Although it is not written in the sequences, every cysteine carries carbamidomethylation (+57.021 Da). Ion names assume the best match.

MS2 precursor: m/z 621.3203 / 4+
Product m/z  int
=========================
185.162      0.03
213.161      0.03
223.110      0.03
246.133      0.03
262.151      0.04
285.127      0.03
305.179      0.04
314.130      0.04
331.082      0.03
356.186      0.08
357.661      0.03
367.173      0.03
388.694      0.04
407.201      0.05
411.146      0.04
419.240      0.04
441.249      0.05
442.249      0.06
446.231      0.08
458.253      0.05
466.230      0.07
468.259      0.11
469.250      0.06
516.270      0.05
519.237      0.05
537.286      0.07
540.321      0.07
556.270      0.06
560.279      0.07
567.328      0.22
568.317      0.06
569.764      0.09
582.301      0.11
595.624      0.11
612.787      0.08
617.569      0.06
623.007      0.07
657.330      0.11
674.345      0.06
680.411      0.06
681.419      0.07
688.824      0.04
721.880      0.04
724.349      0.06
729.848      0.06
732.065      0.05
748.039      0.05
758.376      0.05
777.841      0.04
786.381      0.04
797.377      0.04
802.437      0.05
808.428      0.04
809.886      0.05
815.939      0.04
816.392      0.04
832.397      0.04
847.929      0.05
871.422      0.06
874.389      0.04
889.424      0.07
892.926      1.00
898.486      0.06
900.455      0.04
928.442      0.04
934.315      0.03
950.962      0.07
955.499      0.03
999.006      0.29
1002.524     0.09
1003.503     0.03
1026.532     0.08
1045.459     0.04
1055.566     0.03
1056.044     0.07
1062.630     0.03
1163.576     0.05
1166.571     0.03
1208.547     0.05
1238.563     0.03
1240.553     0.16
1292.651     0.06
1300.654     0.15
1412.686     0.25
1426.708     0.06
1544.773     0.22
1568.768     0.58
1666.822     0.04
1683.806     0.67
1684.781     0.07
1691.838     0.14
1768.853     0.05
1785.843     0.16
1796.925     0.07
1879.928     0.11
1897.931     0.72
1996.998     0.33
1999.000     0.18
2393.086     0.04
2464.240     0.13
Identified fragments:
185.16  internal IV-CO
213.16  internal IV
446.23  y4
468.26  b4-H2O
469.25  b4-NH3
537.29  y9^2+
567.33  b5-H2O
568.32  b5-NH3
595.62  y16^3+
657.33  y6-NH3
674.35  y6
680.41  b6-H2O
802.44  y7
832.40  b15-NH3^2+
892.93  y16^2+
900.46  y8-NH3
999.01  y18^2+
1412.69  y12
1568.77  y14
1683.81  y15
1879.93  y17-H2O
1897.93  y17
1997.00  y18
Best hit: QLMIVITDGVSHDRDKLDEAAR
Probability: 99%
Molecular formula: C104H176N32O36S; Theoretical neutral mass: 2481.2646 Da; Precursor error: -5.0 ppm; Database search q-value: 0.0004; Source protein: Collagen alpha-5(VI) chain (Col6a5, A6H584); Protein's organism: Mus musculus; Stretches of unproven order: Q1-I4, G9-V10, S11-D13, R14-D15, L17-D18, E19-R22

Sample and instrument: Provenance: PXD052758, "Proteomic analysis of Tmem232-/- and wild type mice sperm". Source organism: Mus musculus. The sample: material: sperm from caudal epididymis; time: 8 weeks old; multiplexed genotypes: Tmem232 knockout and wild type. Protein digestion was performed with trypsin. For these measurements the instrument was timsTOF Pro. Where isotope peaks gave a fragment's charge, it was converted to its singly charged m/z.